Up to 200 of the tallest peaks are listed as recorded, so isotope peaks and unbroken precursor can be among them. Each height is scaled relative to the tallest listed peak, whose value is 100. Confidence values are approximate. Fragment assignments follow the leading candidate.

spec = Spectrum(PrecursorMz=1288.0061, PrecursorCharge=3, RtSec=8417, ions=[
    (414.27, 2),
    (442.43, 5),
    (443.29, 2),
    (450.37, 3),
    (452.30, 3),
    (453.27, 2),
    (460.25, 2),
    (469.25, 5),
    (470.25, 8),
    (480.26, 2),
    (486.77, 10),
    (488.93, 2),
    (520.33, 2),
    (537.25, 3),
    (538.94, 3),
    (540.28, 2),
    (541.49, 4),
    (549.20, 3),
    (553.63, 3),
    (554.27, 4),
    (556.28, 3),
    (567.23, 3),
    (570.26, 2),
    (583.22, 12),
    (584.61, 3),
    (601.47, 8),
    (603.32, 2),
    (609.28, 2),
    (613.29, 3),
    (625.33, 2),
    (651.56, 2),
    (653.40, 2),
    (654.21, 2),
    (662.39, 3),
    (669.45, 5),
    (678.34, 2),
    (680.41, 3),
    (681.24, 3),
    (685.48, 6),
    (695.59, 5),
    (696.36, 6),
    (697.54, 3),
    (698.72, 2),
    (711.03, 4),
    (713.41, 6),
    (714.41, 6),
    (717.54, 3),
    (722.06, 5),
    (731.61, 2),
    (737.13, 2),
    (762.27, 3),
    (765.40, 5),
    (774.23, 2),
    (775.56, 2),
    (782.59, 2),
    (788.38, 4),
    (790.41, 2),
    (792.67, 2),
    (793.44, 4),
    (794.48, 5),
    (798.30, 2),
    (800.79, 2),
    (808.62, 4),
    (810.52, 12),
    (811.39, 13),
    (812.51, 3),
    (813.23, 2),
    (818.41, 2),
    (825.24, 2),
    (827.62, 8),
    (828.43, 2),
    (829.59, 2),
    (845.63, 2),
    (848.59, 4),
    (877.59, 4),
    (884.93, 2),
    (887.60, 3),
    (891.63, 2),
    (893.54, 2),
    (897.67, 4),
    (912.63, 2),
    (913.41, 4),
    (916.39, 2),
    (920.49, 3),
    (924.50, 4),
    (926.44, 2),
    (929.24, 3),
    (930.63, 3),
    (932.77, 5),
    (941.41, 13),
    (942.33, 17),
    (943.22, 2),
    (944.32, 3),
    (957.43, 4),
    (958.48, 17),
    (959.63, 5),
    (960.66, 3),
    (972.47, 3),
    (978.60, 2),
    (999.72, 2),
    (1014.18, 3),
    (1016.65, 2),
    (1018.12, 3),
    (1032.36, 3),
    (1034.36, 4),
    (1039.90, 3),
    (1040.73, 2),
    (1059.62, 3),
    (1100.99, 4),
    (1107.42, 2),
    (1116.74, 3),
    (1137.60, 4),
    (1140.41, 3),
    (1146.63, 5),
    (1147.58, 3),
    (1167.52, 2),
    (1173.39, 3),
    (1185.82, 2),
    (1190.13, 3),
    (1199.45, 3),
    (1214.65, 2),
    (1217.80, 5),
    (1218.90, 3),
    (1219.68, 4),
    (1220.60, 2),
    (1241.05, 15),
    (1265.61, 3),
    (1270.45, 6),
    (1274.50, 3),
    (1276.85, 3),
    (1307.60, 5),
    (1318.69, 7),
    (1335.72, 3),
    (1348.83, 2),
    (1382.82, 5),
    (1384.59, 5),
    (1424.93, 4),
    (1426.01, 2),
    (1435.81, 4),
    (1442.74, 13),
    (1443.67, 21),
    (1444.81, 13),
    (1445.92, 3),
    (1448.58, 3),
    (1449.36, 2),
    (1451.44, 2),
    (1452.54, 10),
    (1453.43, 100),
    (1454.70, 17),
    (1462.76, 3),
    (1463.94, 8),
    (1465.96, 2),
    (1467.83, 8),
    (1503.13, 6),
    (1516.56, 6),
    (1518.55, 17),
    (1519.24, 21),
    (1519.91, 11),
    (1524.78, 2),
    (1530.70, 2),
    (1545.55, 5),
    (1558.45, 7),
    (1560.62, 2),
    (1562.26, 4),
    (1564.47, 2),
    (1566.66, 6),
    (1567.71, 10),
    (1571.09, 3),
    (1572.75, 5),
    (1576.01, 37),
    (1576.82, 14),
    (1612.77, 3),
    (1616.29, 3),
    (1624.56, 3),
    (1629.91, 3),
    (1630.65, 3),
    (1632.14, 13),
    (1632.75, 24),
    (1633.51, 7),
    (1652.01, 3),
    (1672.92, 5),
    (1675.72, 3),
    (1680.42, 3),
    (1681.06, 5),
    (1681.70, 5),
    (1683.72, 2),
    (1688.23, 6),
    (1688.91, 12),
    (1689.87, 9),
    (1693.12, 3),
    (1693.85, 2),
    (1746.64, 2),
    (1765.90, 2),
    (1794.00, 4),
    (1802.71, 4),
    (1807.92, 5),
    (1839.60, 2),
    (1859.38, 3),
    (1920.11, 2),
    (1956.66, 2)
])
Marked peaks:
mz,ion
717.54,y7
1442.74,y15
1241.05,y25++
1452.54,y29++
1518.55,y30++
1632.14,y32++
713.41,b7
958.48,b9
1630.65,b15
1443.67,y29-H2O++
583.22,b6-NH3
941.41,b9-NH3
959.63,b9 iso1
Assignment: SGDNIILNMPNNVTFDSSSATLKPAGANTLTGVAMVLK
Estimated confidence: 0.90
Mods: none
Elemental formula: C166H277N45O56S2
Calculated monoisotopic mass: 3860.9652 Da
Error: +8.1 ppm
Share of listed intensity explained: 14%
Bond coverage: 8 of 37
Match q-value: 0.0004
Taxon: Escherichia coli
Precursor neutral mass: 3860.996 Da

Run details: The sample originates from Escherichia coli. The sample: material: cells. The proteins were cleaved with trypsin. The mass spectrometer used was LTQ Orbitrap Elite, with CID as the fragmentation method. Fragment masses are of low resolution, good to about 0.5 m/z.